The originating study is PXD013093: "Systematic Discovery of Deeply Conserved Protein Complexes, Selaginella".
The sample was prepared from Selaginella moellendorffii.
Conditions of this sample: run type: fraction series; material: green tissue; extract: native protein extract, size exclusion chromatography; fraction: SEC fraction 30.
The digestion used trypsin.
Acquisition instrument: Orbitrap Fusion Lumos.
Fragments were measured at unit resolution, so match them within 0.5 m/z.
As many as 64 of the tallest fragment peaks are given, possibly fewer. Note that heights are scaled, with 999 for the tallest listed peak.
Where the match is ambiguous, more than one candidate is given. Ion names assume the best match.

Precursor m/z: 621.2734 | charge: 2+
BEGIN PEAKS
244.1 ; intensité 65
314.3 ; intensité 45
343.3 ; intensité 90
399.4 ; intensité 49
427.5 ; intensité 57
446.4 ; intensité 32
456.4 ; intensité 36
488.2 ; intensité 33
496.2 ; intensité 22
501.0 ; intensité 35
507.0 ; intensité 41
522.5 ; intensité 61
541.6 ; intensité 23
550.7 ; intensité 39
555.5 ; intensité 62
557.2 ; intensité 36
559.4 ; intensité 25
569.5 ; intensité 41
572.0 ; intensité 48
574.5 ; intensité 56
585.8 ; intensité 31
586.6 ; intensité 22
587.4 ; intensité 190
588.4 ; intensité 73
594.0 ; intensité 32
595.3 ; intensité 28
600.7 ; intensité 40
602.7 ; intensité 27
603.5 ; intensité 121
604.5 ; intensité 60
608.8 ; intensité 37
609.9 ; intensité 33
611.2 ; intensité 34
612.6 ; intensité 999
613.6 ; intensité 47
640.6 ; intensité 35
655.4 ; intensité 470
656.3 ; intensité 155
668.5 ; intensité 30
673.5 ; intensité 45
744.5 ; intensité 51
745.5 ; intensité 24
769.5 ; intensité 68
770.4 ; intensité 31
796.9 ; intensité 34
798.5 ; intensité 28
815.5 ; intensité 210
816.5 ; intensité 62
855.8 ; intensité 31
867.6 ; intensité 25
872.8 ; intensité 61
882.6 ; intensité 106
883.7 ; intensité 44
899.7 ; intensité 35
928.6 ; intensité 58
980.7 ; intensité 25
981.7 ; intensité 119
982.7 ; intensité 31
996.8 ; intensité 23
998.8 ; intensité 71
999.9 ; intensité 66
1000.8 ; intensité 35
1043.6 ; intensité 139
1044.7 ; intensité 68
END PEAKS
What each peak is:
y6 655.4
y7 +C[Carbamidomethyl] 815.5
y8 +L 928.6
y9 +D 1043.6
b3 +VVD 314.3
b4 +L 427.5
b5 +C[Carbamidomethyl] 587.4
y7-NH3 798.5
b5-H2O 569.5
a4 399.4
prec-H2O++ 612.6
b5 isotope 588.4
y6 isotope 656.3
y7 isotope 816.5
y9 isotope 1044.7
Candidate: VVDLC[Carbamidomethyl]PGC[Carbamidomethyl]HAN [near certain]
Mods: carbamidomethylation on C5 and carbamidomethylation on C8
Elemental formula: C50H80N16O17S2
Calculated monoisotopic mass: 1240.5329 Da
Mass error: -0.5 ppm
Explained intensity: 55%
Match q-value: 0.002
Precursor neutral mass: 1240.532 Da
Peptide ends: one end was not made by the enzyme
Residues whose order the peaks leave open: P6-N11